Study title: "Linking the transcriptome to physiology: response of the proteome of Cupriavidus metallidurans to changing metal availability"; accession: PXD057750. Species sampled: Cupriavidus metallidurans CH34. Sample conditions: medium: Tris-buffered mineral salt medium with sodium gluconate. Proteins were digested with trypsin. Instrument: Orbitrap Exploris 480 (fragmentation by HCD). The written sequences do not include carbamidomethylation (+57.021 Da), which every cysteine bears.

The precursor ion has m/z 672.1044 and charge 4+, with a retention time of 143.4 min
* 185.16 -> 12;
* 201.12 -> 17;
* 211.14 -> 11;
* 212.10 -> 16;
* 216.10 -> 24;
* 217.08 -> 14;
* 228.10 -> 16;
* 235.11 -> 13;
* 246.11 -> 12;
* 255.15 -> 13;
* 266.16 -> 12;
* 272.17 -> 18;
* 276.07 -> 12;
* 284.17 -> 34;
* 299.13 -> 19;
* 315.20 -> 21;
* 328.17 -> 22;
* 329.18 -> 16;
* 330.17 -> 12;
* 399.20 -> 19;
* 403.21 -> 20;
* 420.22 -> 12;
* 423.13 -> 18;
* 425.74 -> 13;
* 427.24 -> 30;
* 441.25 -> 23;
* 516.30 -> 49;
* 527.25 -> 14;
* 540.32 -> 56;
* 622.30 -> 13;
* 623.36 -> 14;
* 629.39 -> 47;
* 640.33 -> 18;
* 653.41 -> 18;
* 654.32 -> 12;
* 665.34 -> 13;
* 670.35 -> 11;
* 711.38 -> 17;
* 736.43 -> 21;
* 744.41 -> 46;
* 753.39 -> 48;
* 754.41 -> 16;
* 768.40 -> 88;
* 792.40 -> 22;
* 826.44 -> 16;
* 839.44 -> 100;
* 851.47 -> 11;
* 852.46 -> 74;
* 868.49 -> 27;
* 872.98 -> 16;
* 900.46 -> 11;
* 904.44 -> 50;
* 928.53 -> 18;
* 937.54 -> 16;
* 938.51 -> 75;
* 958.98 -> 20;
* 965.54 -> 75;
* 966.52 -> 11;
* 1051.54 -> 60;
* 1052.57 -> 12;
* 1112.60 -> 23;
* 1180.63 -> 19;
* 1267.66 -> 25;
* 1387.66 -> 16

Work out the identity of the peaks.
b2 211.14
int(SAS-18) 228.10
int(SAS) 246.11
y2-18 266.16
y2 284.17
int(PMV) 328.17
int(LTN) 329.18
int(SEI) 330.17
y3 399.20
y8^2 420.22
int(PMVV) 427.24
b4 441.25
y4 527.25
b5 540.32
y5 640.33
b6 653.41
y6 711.38
b7-18 736.43
y7 768.40
y16^2 792.40
y8 839.44
b8-17 851.47
b8 868.49
y18-18^2 900.46
y9 938.51
y11 1180.63
y12 1267.66

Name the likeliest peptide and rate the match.
1. LPMVVLTNAYSASASEIVAGALQDHK, probability 99%
Likely co-fragmented peptide: VGDLRPDVIFCDILMPR, 3+, precursor 672.69. Ions: y2 272.17, y3 403.21, y4 516.30, y6 744.41, b7 753.39, b8 852.46, y7 904.44, b9 965.54, b12 1387.66